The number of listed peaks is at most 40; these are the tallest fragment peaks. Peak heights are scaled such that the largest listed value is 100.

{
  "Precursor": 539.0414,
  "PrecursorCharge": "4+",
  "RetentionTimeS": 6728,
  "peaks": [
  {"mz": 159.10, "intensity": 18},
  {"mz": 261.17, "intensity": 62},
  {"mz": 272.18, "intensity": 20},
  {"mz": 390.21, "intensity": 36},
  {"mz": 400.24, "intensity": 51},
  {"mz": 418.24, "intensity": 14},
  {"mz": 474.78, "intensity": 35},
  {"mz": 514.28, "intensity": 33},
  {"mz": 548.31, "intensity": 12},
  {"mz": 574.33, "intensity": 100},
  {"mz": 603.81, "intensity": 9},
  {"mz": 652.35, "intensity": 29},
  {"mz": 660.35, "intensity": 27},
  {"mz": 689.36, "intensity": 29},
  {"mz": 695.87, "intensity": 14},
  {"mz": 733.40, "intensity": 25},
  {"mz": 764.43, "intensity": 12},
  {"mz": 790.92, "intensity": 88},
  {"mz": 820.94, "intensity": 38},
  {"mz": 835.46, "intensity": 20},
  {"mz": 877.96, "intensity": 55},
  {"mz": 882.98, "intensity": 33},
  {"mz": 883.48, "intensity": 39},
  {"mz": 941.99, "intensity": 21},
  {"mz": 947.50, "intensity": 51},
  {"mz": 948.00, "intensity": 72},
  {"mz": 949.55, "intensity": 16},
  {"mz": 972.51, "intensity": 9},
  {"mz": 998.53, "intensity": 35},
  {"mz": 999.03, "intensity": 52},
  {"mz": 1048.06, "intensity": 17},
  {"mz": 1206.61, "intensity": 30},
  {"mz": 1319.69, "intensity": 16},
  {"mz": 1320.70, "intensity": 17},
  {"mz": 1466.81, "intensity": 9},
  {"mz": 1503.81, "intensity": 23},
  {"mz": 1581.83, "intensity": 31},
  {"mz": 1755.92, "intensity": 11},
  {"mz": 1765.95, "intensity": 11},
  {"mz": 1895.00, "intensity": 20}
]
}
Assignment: SREAIDSPVSFLALHNQIR (almost certain, 99%)
Formula: C94H153N29O29
Theoretical neutral mass: 2152.1389 Da
Error: -1.1 ppm
Cleavages seen: 14 of 18
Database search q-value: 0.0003
From protein: Regulator of nonsense transcripts 1 (Upf1, Q9EPU0)
Organism: Mus musculus
Neutral mass: 2152.136 Da
Order not shown by the fragments: S1-R2, A4-I5, S7-V9
Peak assignments: 159.10 z1, 261.17 c2, 272.18 z2, 390.21 c3, 400.24 z3, 418.24 z7++, 474.78 z8++, 514.28 z4, 548.31 z9++, 574.33 c5, 603.81 c11++, 652.35 z5+H, 660.35 c12++, 689.36 c6, 695.87 c13++, 733.40 z13++, 764.43 z6, 790.92 z14++, 820.94 c15++, 835.46 z7, 877.96 c16++, 882.98 z16++, 883.48 z16++ M+1, 941.99 c17++, 947.50 z17++, 948.00 z17++ M+1, 949.55 z8+H, 972.51 c9, 998.53 c18++, 999.03 c18++ M+1, 1206.61 c11, 1319.69 c12, 1320.70 c12 M+1, 1466.81 z13+H, 1503.81 c14, 1581.83 z14+H, 1765.95 z16+H, 1895.00 z17+H

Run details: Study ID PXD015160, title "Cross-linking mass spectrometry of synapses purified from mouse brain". The sample is from Mus musculus. Enzyme: trypsin. Measured on LTQ Orbitrap (ETD).